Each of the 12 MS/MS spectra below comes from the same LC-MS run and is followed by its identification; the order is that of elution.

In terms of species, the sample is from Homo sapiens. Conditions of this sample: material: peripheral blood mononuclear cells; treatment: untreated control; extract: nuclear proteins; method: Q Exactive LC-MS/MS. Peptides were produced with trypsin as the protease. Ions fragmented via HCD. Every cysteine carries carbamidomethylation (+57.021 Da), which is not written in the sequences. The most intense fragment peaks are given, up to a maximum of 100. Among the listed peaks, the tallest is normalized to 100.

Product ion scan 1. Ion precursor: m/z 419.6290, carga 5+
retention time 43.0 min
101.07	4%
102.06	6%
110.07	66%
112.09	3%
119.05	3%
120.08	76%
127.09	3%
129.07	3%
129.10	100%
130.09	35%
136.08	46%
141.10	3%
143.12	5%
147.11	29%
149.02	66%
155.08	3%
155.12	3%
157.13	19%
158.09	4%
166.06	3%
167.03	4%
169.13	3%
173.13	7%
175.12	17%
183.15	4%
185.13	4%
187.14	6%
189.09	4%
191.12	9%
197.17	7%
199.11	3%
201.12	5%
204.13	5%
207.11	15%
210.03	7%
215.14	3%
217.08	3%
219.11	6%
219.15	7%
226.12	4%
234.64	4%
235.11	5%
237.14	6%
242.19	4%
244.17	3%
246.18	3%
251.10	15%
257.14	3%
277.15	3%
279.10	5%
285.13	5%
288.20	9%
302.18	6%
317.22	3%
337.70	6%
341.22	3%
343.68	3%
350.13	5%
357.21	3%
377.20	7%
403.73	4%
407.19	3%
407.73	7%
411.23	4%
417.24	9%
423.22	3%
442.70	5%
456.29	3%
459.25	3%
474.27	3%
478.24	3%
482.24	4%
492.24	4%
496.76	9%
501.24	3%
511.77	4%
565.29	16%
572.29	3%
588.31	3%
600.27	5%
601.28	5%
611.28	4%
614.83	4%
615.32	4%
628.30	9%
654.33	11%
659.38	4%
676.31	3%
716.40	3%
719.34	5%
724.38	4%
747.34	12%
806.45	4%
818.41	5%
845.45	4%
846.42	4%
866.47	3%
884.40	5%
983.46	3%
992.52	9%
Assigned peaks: 147.11: y1 | 246.18: y2 | 317.22: y3 | 716.40: y7 | 845.45: y8 | 423.22: y8++ | 992.52: y9 | 496.76: y9++ | 565.29: y10++ | 377.20: y10+++ | 614.83: y11++ | 459.25: y12+++ | 242.19: b2 | 866.47: b7 | 129.10: y1-H2O | 130.09: y1-NH3 | 234.64: b4-NH3++ | 474.27: b8-H2O++ | 350.13: int(DYA) | 357.21: int(LKD) | 102.06: imm(E) | 110.07: imm(H) | 112.09: imm(R-NH3) | 120.08: imm(F) | 136.08: imm(Y)
Top hit: KLKDYAFVHFEDRGAAVK - almost certain, 99%
Molecular formula: C97H148N26O26; Precursor error: +1.3 ppm; Species: Homo sapiens; Stretches of unproven order: K1-L2, K3-A6, D12-A15

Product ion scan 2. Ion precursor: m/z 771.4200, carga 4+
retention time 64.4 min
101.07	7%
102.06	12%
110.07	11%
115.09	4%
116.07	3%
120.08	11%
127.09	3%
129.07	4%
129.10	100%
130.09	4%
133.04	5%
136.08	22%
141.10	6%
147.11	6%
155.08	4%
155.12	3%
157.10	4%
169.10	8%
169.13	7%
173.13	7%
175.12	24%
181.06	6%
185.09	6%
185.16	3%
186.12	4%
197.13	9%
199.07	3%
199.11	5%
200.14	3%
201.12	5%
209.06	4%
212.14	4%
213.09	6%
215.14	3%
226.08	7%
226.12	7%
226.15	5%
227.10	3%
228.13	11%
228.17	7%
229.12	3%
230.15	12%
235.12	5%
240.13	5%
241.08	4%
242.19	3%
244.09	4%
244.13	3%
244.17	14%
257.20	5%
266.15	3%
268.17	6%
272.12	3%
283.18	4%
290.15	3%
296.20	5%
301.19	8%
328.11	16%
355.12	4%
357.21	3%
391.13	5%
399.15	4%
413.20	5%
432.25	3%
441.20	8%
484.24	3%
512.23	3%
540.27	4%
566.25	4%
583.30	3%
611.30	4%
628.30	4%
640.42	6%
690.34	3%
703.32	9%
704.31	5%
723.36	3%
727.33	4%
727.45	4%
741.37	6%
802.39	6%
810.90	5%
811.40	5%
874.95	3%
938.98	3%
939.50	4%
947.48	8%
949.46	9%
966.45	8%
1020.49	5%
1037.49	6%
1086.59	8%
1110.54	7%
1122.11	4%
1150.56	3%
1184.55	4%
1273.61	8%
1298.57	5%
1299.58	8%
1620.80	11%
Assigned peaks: 175.12: y1 | 432.25: y3 | 690.34: y5 | 947.48: y8 | 1110.54: y9 | 1273.61: y10 | 1620.80: y13 | 810.90: y13++ | 874.95: y14++ | 1086.59: y18++ | 1122.11: y19++ | 230.15: b2 | 301.19: b3 | 628.30: b6 | 741.37: b7 | 802.39: y13-NH3++ | 212.14: b2-H2O | 283.18: b3-H2O | 723.36: b7-H2O | 268.17: int(VAP) | 296.20: int(PVV) | 328.11: int(PDD) | 399.15: int(APDD) | 441.20: int(PDDL) | 540.27: int(PDDLV) | 611.30: int(PDDLVA) | 102.06: imm(E) | 110.07: imm(H) | 136.08: imm(Y) | 811.40: y13++ M+1
Top hit: TKAPDDLVAPVVKKPHIYYGSLEEKER - almost certain, 99%
Molecular formula: C140H224N36O42; Precursor error: +0.3 ppm; Species: Homo sapiens; Stretches of unproven order: T1-K2, P4-D6, P10-K13, P15-I17, G20-L22, K25-E26

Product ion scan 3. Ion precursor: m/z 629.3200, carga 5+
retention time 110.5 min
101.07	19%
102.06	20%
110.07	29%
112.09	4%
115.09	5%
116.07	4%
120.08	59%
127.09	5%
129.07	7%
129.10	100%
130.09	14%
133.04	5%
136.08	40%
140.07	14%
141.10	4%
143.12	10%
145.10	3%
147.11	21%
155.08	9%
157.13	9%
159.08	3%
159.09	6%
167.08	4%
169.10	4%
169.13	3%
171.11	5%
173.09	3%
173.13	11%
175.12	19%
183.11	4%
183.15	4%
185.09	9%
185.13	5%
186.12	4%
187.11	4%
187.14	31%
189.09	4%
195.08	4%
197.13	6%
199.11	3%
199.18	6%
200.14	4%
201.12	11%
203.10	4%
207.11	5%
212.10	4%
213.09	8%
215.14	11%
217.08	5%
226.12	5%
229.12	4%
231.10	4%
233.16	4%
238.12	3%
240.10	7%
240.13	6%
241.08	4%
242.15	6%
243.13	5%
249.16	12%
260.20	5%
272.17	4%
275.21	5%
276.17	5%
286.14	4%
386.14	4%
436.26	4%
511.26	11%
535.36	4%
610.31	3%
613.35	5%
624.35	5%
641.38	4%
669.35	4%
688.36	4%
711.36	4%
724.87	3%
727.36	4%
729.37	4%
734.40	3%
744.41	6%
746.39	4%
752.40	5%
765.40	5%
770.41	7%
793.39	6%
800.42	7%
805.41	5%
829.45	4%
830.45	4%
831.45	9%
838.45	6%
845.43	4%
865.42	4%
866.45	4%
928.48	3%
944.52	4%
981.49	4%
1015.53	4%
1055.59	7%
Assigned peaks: 147.11: y1 | 275.21: y2 | 535.36: y4 | 866.45: y7 | 981.49: y8 | 231.10: b2 | 770.41: b7 | 129.10: y1-H2O | 130.09: y1-NH3 | 213.09: b2-H2O | 511.26: b5-H2O | 624.35: b6-H2O | 752.40: b7-H2O | 102.06: a1 | 203.10: a2 | 101.07: imm(Q) | 110.07: imm(H) | 112.09: imm(R-NH3) | 120.08: imm(F)
Top hit: ETAARIQEELSALRAEHQQDSEDLFKK - highly likely, 90%
Molecular formula: C133H216N40O48; Precursor error: -1.7 ppm; Species: Homo sapiens; Stretches of unproven order: E1-T2, A3-Q7, E8-Q19, S21-D23, L24-F25

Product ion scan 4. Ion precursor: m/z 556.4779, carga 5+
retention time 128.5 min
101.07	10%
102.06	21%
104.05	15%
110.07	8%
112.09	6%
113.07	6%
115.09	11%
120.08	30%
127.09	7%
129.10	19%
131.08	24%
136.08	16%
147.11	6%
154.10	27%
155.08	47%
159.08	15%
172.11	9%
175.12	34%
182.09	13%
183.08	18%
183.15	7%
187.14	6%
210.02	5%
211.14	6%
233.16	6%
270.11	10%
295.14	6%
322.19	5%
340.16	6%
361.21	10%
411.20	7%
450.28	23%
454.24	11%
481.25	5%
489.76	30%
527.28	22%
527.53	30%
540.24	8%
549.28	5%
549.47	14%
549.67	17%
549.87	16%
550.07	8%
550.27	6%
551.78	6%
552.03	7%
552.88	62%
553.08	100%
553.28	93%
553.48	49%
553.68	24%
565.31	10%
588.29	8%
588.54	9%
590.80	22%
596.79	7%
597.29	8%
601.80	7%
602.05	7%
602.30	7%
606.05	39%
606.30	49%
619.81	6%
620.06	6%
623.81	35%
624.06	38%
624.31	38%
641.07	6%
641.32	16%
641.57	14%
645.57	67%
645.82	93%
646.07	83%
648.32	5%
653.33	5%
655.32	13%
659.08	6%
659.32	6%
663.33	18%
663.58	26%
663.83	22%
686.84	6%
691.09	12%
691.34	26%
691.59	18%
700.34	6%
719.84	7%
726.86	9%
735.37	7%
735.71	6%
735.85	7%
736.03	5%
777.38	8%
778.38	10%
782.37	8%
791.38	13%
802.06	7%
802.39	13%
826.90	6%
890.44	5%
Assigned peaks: 175.12: y1 | 322.19: y2 | 450.28: y3 | 565.31: y4 | 361.21: y5++ | 454.24: y7++ | 489.76: y8++ | 590.80: y10++ | 655.32: y11++ | 719.84: y12++ | 735.37: b13++ | 890.44: y7-NH3 | 481.25: y8-NH3++ | 182.09: b2-H2O | 183.08: b2-NH3 | 270.11: b3-NH3 | 340.16: b4-H2O | 411.20: b5-H2O | 540.24: b6-H2O | 726.86: b13-NH3++ | 791.38: b14-NH3++ | 826.90: b15-NH3++ | 101.07: a1 | 172.11: a2 | 552.88: parent-H2O^5 | 553.08: parent-NH3^5 | 102.06: imm(E) | 104.05: imm(M) | 112.09: imm(R-NH3) | 120.08: imm(F) | 553.28: parent-NH3^5 M+1 | 553.48: parent-NH3^5 M+2 | 553.68: parent-NH3^5 M+3
Top hit: QASAAEDRIRELEEAMAGERDKFR - highly likely, 90%
Molecular formula: C114H188N38O41S; Precursor error: +0.6 ppm; Species: Homo sapiens; Stretches of unproven order: Q1-L12, A15-M16, G18-E19

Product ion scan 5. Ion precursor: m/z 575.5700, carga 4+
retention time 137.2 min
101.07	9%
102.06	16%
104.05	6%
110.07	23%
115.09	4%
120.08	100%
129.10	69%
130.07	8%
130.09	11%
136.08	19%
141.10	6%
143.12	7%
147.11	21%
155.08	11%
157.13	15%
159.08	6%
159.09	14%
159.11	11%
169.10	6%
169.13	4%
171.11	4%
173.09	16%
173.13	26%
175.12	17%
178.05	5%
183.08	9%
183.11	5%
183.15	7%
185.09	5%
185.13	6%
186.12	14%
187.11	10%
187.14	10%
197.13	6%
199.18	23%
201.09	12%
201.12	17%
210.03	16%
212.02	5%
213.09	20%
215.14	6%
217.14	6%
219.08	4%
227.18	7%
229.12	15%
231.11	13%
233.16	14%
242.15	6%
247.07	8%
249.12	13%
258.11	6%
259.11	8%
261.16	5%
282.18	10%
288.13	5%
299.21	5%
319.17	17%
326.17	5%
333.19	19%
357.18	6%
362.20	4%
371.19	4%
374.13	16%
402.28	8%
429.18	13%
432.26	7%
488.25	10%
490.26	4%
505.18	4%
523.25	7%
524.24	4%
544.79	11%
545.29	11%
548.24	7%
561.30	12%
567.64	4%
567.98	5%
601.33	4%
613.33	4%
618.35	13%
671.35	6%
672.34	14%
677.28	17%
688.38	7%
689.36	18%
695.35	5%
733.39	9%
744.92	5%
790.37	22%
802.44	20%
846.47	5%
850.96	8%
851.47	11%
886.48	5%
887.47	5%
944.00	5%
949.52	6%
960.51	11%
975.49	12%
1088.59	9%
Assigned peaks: 147.11: y1 | 402.28: y3 | 618.35: y5 | 733.39: y6 | 846.47: y7 | 960.51: y8 | 1088.59: y9 | 688.38: y12++ | 744.92: y13++ | 802.44: y14++ | 850.96: y15++ | 567.64: y15+++ | 886.48: y16++ | 944.00: y17++ | 187.11: b2 | 129.10: y1-H2O | 130.09: y1-NH3 | 601.33: y5-NH3 | 169.10: b2-H2O | 282.18: b3-H2O | 159.11: a2 | 102.06: imm(E) | 567.98: y15+++ M+1 | 851.47: y15++ M+1
Top hit: VSIIDAPDISSLKNIDSEVRK - almost certain, 99%
Molecular formula: C99H171N27O35; Precursor error: +3.4 ppm; Species: Homo sapiens; Stretches of unproven order: V1-S2, S10-L12, S17-E18, V19-R20

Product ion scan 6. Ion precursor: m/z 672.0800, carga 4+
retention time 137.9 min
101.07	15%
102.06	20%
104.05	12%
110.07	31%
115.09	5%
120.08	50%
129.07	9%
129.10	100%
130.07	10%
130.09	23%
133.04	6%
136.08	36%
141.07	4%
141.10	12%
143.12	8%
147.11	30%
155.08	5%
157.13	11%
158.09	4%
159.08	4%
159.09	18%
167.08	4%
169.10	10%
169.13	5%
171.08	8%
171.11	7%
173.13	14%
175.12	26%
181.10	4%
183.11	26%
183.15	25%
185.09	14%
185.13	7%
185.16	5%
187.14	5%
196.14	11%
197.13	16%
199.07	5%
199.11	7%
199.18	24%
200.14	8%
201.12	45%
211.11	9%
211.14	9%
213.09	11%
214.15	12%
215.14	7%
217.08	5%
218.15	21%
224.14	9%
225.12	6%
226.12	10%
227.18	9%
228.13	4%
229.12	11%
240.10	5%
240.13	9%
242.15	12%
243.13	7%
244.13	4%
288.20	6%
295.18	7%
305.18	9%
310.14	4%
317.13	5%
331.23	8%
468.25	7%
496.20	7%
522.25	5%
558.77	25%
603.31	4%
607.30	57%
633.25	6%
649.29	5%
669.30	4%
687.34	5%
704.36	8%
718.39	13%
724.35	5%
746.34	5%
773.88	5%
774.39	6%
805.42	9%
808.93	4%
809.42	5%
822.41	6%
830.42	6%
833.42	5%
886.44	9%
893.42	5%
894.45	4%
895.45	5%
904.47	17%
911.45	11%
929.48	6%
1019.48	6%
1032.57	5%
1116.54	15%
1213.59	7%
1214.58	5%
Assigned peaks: 147.11: y1 | 218.15: y2 | 305.18: y3 | 468.25: y4 | 718.39: y6 | 240.13: y6+++ | 833.42: y7 | 1019.48: y9 | 1116.54: y10 | 558.77: y10++ | 1213.59: y11 | 607.30: y11++ | 229.12: b2 | 129.10: y1-H2O | 130.09: y1-NH3 | 200.14: y2-H2O | 886.44: y8-H2O | 211.11: b2-H2O | 669.30: b6-H2O | 911.45: b8-H2O | 102.06: a1 | 201.12: a2 | 310.14: int(DPP) | 496.20: int(PPDAD) | 649.29: int(PDADHL) | 104.05: imm(M) | 110.07: imm(H) | 136.08: imm(Y)
Top hit: EVESLEKNMAILDPPDADHLYSAK - highly likely, 90%
Molecular formula: C117H185N29O41S; Precursor error: -3.5 ppm; Species: Homo sapiens; Stretches of unproven order: E1-V2, E3-D13, D16-A17, H19-L20

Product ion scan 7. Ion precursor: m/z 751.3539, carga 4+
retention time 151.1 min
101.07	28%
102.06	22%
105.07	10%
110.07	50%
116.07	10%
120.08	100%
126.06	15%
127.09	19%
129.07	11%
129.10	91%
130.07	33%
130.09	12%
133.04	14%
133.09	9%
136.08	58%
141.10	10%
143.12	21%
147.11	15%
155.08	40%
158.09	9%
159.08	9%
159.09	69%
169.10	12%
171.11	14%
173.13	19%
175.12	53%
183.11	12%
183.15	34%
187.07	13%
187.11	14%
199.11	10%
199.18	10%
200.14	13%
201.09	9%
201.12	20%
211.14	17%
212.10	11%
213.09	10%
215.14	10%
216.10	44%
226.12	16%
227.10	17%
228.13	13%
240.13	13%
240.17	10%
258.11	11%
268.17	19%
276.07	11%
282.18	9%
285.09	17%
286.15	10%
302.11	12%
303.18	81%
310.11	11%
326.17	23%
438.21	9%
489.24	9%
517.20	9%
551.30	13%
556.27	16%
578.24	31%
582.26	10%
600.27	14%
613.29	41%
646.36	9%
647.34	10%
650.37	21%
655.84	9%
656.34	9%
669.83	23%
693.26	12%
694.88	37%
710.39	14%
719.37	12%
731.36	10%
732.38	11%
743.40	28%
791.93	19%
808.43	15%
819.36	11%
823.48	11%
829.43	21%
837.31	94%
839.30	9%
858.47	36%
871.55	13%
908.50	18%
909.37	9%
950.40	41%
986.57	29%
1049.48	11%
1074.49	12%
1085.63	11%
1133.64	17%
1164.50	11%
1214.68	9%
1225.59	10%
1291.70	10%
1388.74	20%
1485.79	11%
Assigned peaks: 175.12: y1 | 303.18: y2 | 578.24: y4 | 693.26: y5 | 837.31: y7 | 950.40: y8 | 1049.48: y9 | 1164.50: y10 | 310.11: b3 | 438.21: b4 | 551.30: b5 | 650.37: b6 | 808.43: b8 | 556.27: b11++ | 1225.59: b12 | 613.29: b12++ | 669.83: b13++ | 719.37: b14++ | 158.09: y1-NH3 | 286.15: y2-NH3 | 101.07: imm(Q) | 110.07: imm(H) | 133.04: imm(C(cam)) | 159.09: imm(W)
Top hit: DGHKLVSASTDNIVSQWDVLSGDCDQR - almost certain, 99%
Molecular formula: C124H196N38O47S; Precursor error: +1.0 ppm; Species: Homo sapiens; Stretches of unproven order: D1-H3, S7-A8, S9-D11, S15-W17, S21-G22, C24-D25

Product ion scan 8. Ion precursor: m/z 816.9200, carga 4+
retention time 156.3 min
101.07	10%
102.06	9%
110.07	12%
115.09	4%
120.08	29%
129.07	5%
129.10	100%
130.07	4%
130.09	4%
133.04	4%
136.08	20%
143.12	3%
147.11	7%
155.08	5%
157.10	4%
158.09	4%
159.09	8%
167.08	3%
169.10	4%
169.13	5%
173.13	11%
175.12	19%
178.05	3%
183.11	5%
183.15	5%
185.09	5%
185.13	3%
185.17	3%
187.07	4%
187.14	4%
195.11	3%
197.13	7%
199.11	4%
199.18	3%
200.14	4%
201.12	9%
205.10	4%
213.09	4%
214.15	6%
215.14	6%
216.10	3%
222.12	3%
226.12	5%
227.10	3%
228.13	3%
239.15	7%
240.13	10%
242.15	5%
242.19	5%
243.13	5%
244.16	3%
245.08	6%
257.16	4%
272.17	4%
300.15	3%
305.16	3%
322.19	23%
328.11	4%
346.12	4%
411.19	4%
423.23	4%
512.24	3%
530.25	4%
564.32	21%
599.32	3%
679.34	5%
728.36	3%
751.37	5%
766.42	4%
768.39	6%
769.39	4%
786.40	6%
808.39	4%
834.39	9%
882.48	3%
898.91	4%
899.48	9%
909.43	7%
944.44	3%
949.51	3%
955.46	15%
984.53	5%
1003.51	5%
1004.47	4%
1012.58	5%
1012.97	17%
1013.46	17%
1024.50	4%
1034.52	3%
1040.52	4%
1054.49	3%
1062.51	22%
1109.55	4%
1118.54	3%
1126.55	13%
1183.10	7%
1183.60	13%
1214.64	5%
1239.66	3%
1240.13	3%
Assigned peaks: 175.12: y1 | 322.19: y2 | 226.12: y3++ | 564.32: y4 | 679.34: y5 | 808.39: y6 | 909.43: y7 | 1109.55: y9 | 834.39: y13++ | 898.91: y14++ | 955.46: y15++ | 1012.97: y16++ | 1062.51: y17++ | 1126.55: y18++ | 751.37: y18+++ | 1183.10: y19++ | 257.16: b2 | 786.40: b7 | 899.48: b8 | 1012.58: b9 | 158.09: y1-NH3 | 305.16: y2-NH3 | 239.15: b2-H2O | 240.13: b2-NH3 | 768.39: b7-H2O | 300.15: int(LAD) | 328.11: int(DET-H2O) | 346.12: int(DET) | 101.07: imm(Q) | 102.06: imm(E) | 120.08: imm(F) | 133.04: imm(C(cam)) | 1183.60: y19++ M+1
Top hit: KQLADETLLKVDLENRCQSLTEDLEFR at M+1 - highly likely, 90%
Molecular formula: C139H231N39O49S; Species: Homo sapiens; Stretches of unproven order: K1-Q2, L3-T7, N15-Q18, S19-L20

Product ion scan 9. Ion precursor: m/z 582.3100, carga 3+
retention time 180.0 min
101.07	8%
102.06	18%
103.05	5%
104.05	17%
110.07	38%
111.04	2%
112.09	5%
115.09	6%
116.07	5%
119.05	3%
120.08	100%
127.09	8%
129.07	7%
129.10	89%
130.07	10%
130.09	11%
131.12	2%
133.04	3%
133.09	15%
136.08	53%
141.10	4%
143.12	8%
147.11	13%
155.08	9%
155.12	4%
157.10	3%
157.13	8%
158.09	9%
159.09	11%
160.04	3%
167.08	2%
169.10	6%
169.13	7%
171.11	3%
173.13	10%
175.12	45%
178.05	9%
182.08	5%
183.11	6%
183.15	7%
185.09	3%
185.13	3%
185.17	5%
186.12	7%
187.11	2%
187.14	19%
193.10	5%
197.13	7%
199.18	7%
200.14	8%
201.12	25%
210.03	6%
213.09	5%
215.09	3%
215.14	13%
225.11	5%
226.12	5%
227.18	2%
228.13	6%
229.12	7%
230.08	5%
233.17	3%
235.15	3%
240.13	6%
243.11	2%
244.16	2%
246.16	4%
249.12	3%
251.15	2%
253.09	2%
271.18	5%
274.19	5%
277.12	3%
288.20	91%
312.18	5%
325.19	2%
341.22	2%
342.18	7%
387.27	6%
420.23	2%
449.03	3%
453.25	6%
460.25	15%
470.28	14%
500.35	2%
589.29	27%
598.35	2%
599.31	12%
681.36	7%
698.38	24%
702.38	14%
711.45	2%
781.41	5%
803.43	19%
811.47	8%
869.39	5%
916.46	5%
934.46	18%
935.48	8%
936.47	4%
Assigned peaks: 175.12: y1 | 288.20: y2 | 460.25: y4 | 589.29: y5 | 702.38: y6 | 803.43: y7 | 934.46: y8 | 229.12: b2 | 599.31: b6 | 698.38: b7 | 811.47: b8 | 158.09: y1-NH3 | 271.18: y2-NH3 | 916.46: y8-H2O | 681.36: b7-NH3 | 201.12: a2 | 243.11: int(AGN) | 342.18: int(AGNV) | 102.06: imm(E) | 104.05: imm(M) | 112.09: imm(R-NH3)
Top hit: DLKAGNVLMTLEGDIR - highly likely, 90%
Molecular formula: C74H129N21O25S; Precursor error: -6.2 ppm; Species: Homo sapiens; Stretches of unproven order: D1-L2, K3-N6, G13-D14

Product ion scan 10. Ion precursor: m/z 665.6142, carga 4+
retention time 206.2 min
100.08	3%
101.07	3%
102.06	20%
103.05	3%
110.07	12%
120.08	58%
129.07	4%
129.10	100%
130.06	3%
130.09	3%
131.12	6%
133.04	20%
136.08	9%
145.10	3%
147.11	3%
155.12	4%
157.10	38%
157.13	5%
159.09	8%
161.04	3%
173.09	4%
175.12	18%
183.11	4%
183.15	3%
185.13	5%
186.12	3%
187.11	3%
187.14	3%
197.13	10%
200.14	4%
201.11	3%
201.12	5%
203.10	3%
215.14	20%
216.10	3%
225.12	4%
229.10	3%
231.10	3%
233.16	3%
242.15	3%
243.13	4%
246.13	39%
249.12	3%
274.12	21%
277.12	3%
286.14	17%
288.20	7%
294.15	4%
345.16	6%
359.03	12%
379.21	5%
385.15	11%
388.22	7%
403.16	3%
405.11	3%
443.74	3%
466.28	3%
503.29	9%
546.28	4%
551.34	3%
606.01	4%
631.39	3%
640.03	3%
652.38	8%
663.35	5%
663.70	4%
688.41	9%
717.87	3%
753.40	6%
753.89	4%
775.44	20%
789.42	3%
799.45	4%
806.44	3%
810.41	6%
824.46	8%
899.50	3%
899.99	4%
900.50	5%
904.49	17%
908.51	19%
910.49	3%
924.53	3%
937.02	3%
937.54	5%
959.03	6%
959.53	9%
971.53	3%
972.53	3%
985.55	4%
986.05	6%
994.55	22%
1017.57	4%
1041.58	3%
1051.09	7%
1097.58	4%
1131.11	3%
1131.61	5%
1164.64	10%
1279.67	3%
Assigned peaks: 175.12: y1 | 288.20: y2 | 503.29: y4 | 631.39: y5 | 688.41: y6 | 775.44: y7 | 388.22: y7++ | 904.49: y8 | 1017.57: y9 | 1164.64: y10 | 1279.67: y11 | 908.51: y16++ | 606.01: y16+++ | 959.03: y17++ | 994.55: y18++ | 1051.09: y19++ | 1131.11: y20++ | 157.10: b2 | 286.14: b3 | 753.40: b21+++ | 443.74: y8-H2O++ | 899.50: y16-H2O++ | 899.99: y16-NH3++ | 985.55: y18-H2O++ | 986.05: y18-NH3++ | 129.10: a2 | 145.10: int(AT-CO) | 157.13: int(IA-CO) | 173.09: int(AT) | 185.13: int(IA) | 186.12: int(GK) | 215.14: int(EI-CO) | 216.10: int(TN) | 225.12: int(EI-H2O) | 243.13: int(EI) | 246.13: int(IC-CO) | 274.12: int(IC) | 345.16: int(CIA) | 385.15: int(EIC-H2O) | 403.16: int(EIC) | 652.38: int(PGRLID) | 102.06: imm(E) | 120.08: imm(F) | 133.04: imm(C(cam)) | 900.50: y16-NH3++ M+1 | 959.53: y17++ M+1 | 1131.61: y20++ M+1
Top hit: GVEICIATPGRLIDFLESGKTNLR - almost certain, 99%
Molecular formula: C116H195N33O36S; Precursor error: +4.3 ppm; Species: Homo sapiens; Stretches of unproven order: G1-V2, P9-I13

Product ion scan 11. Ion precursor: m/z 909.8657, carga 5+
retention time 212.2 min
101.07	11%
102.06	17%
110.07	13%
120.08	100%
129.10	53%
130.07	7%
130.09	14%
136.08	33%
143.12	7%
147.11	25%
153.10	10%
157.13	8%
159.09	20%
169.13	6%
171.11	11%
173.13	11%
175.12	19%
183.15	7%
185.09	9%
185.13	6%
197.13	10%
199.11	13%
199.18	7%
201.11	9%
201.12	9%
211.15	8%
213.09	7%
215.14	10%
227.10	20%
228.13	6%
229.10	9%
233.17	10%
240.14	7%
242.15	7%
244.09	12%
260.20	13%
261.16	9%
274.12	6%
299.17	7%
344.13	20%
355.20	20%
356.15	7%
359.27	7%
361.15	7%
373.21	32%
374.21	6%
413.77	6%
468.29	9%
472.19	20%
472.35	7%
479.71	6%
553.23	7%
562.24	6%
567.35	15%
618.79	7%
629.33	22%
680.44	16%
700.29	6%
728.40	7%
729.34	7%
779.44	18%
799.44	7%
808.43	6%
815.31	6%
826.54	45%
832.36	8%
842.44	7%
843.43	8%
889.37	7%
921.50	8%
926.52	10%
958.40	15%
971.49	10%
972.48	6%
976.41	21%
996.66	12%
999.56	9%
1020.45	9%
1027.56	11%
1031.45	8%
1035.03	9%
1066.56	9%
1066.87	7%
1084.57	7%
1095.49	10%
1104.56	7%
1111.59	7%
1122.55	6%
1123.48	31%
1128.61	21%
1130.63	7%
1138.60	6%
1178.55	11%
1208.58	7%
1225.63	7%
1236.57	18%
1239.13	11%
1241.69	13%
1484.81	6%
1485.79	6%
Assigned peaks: 147.11: y1 | 260.20: y2 | 359.27: y3 | 472.35: y4 | 826.54: y7 | 413.77: y7++ | 799.44: y14++ | 1035.03: y18++ | 185.13: b2 | 832.36: b7 | 976.41: b9 | 1123.48: b10 | 562.24: b10++ | 1236.57: b11 | 618.79: b11++ | 1239.13: b22++ | 129.10: y1-H2O | 130.09: y1-NH3 | 958.40: b9-H2O | 479.71: b9-H2O++ | 157.13: a2 | 1095.49: a10 | 1208.58: a11 | 344.13: int(PMD) | 355.20: int(PEK) | 472.19: int(PMDQ) | 567.35: int(PEKLV) | 680.44: int(PEKLVI) | 101.07: imm(Q) | 102.06: imm(E) | 120.08: imm(F)
Top hit: ALDRCSEGSFLLTTFPRPVTVEPMDQLDDEEGLPEKLVIK - highly likely, 90%
Molecular formula: C200H322N50O66S2; Precursor error: +2.3 ppm; Species: Homo sapiens; Stretches of unproven order: A1-L2, D3-E7, G8-S9, L12-E22, P23-Q26, L27-L33, P34-K36

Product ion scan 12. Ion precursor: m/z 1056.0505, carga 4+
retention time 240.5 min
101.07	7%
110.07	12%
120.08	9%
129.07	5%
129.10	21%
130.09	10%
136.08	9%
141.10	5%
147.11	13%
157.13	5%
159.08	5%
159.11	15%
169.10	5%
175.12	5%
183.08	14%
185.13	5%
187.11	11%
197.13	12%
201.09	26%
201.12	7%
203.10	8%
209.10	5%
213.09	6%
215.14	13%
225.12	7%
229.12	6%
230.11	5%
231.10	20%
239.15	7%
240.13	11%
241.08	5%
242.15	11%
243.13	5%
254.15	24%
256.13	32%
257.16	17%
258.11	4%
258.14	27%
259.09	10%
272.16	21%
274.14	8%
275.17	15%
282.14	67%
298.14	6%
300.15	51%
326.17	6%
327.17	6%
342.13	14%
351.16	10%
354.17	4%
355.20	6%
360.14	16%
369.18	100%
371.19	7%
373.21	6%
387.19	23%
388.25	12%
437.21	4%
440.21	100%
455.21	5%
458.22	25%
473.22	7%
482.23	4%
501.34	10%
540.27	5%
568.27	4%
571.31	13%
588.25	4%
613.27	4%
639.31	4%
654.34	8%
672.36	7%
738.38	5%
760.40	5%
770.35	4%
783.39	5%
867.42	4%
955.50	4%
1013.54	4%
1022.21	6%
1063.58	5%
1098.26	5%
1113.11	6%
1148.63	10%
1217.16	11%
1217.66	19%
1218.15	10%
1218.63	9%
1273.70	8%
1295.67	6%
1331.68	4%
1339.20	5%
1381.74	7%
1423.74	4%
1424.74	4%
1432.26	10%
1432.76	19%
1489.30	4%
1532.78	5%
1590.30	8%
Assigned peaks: 147.11: y1 | 275.17: y2 | 388.25: y3 | 501.34: y4 | 1063.58: y17++ | 1113.11: y18++ | 1148.63: y19++ | 1217.16: y20++ | 1273.70: y21++ | 1381.74: y23++ | 1432.26: y24++ | 201.09: b2 | 300.15: b3 | 387.19: b4 | 458.22: b5 | 571.31: b6 | 672.36: b7 | 1590.30: b29++ | 129.10: y1-H2O | 130.09: y1-NH3 | 257.16: y2-H2O | 258.14: y2-NH3 | 1423.74: y24-NH3++ | 183.08: b2-H2O | 282.14: b3-H2O | 369.18: b4-H2O | 440.21: b5-H2O | 654.34: b7-H2O | 783.39: b8-H2O | 272.16: a3 | 157.13: int(AL-CO) | 159.08: int(SA) | 159.11: int(SV-CO) | 169.10: int(SV-H2O) | 185.13: int(AL) | 187.11: int(SV) | 197.13: int(LT-H2O) | 201.12: int(SI) | 203.10: int(TE-CO) | 209.10: int(HA) | 213.09: int(TE-H2O) | 215.14: int(LT) | 225.12: int(EL-H2O) | 229.12: int(LD) | 230.11: int(QE-CO) | 231.10: int(TE) | 241.08: int(EE-H2O) | 242.15: int(IQ) | 243.13: int(EL) | 256.13: int(SVS-H2O) | 258.11: int(QE) | 259.09: int(EE) | 274.14: int(SVS) | 342.13: int(TEE-H2O) | 360.14: int(TEE) | 371.19: int(EIQ) | 373.21: int(SALT) | 437.21: int(HAVE) | 473.22: int(LTEE) | 101.07: imm(Q) | 110.07: imm(H) | 1217.66: y20++ M+1 | 1432.76: y24++ M+1
Top hit: (+42.01)-ASVSALTEELDSITSELHAVEIQIQELTERQQELIQK - almost certain, 99%
Molecular formula: C181H302N48O67; Precursor error: +0.7 ppm; Species: Homo sapiens; Stretches of unproven order: A1-S2, E8-I13, S15-E16, E21-E29, R30-E33